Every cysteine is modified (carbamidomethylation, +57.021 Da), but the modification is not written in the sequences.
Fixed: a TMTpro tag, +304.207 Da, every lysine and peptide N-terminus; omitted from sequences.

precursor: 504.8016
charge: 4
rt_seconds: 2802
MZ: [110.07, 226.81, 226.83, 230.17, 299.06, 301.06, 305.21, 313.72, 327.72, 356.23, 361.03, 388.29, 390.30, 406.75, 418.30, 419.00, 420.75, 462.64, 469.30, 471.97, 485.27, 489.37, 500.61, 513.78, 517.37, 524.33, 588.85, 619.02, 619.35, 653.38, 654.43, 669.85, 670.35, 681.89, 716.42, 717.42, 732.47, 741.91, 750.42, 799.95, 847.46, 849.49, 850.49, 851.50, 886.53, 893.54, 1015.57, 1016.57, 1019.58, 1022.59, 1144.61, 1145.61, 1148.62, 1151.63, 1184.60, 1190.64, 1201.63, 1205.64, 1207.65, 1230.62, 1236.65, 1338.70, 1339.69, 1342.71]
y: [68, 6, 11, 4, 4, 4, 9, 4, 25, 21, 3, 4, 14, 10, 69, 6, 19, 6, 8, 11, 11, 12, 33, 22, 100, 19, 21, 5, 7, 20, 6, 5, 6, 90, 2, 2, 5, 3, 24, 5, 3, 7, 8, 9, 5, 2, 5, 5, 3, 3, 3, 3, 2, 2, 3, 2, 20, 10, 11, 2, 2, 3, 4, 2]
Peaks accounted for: 524.33 [y7++], 588.85 [y8++ +E], 653.38 [y9++ +E], 681.89 [y10++ +G], 750.42 [y11++ +H], 500.61 [y11+++], 799.95 [y12++ +V], 418.30 [b1 +L], 517.37 [b2 +V], 654.43 [b3 +H], 327.72 [b3++], 356.23 [b4++ +G], 420.75 [b5++ +E], 485.27 [b6++ +E], 513.78 [b7++ +G], 732.47 [y4-NH3], 741.91 [y11-NH3++], 390.30 [a1], 489.37 [a2], 110.07 [H immonium], 305.21 [tag ion]
Potential peptides:
#1 LVHGEEGLQAAKR (confidence 0.99)
Elemental formula: C76[13C]14H152N22[15N]4O25; Theoretical neutral mass: 2015.1773 Da; Share of listed intensity explained: 72%; Cleavages seen: 7 of 12; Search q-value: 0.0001

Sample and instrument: Proteins were cut into peptides with trypsin. Analysis was carried out on Orbitrap Fusion Lumos.